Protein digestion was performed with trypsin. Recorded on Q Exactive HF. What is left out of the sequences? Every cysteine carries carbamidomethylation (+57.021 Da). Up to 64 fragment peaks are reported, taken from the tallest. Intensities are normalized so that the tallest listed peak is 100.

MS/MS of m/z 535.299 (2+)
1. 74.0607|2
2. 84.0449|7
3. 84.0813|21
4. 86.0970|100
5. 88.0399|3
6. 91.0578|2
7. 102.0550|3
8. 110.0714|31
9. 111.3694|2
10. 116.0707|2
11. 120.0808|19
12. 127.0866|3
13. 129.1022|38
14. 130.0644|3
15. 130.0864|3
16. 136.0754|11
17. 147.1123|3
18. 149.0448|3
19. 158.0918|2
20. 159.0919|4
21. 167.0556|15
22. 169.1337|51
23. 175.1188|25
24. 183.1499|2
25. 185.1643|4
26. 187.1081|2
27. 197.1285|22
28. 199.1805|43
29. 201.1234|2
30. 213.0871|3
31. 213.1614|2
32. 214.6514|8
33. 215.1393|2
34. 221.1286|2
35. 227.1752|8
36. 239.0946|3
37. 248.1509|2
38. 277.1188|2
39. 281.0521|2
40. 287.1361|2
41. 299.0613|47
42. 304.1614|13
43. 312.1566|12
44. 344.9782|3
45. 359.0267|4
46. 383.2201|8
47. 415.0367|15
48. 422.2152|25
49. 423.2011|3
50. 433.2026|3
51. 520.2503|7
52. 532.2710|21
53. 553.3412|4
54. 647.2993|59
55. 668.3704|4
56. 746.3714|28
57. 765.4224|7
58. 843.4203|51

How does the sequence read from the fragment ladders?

A precursor at m/z 535.299 with charge 2+ means a neutral mass of 1068.583 Da.

From a start of water plus a proton (19.018), the y ions read from the C-terminal end:
y1 175.1188: +156.1010 = R
y2 304.1614: +129.0426 = E
y3 433.2026: +129.0412 = E
y4 532.2710: +99.0684 = V
y5 647.2993: +115.0283 = D
y6 746.3714: +99.0721 = V
y7 843.4203: +97.0489 = P
Delta (MH+ - last y): 226.17 = a mass that would fit L/I + L/I

Combined: (226.17 Da)PVDVEER. These steps give only the mass of each gap.

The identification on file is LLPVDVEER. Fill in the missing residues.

LL weighs 226.168, for the gap of 226.17.
Its calculated mass is 1068.582 Da, and the precursor gives 1068.583.

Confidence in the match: very strong
What each peak is: {"84.0449": "immonium E-H2O", "86.0970": "immonium L/I", "88.0399": "immonium D", "102.0550": "immonium E", "158.0918": "y1-NH3", "169.1337": "int. PV-CO", "175.1188": "y1", "197.1285": "int. PV", "199.1805": "a2", "227.1752": "b2", "287.1361": "y2-NH3", "304.1614": "y2", "312.1566": "int. PVD", "422.2152": "y7++", "433.2026": "y3", "532.2710": "y4", "647.2993": "y5", "746.3714": "y6", "843.4203": "y7"}